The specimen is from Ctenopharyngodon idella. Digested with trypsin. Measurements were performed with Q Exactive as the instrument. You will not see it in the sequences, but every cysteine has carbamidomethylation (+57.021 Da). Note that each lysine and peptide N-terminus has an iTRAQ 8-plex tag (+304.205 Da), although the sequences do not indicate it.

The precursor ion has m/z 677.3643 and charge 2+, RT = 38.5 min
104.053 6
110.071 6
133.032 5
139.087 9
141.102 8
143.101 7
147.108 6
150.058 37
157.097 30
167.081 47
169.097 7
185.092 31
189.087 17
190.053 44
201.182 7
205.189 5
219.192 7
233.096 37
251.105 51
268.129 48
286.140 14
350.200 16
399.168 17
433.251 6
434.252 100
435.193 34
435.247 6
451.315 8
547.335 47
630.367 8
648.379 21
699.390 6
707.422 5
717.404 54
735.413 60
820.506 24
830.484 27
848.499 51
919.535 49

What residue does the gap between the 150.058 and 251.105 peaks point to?
The observed gap, 101.047, agrees with the residue mass of threonine (T), 101.048.

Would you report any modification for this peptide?
None to report.

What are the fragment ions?
y1	150.058
y2	251.105
y4	435.193
b1	434.252
b2	547.335
b3	648.379
b4	735.413
b5	848.499
b6	919.535
y2-H2O	233.096
b3-H2O	630.367
b4-H2O	717.404
b5-H2O	830.484
a4	707.422
a5	820.506
int(AP-CO)	141.102
int(PS-CO)	157.097
int(PS-H2O)	167.081
int(AP)	169.097
int(PS)	185.092
int(TS)	189.087
int(PST-H2O)	268.129
int(PST)	286.140
M immonium	104.053

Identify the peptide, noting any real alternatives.
EITSLAPSTM, 99%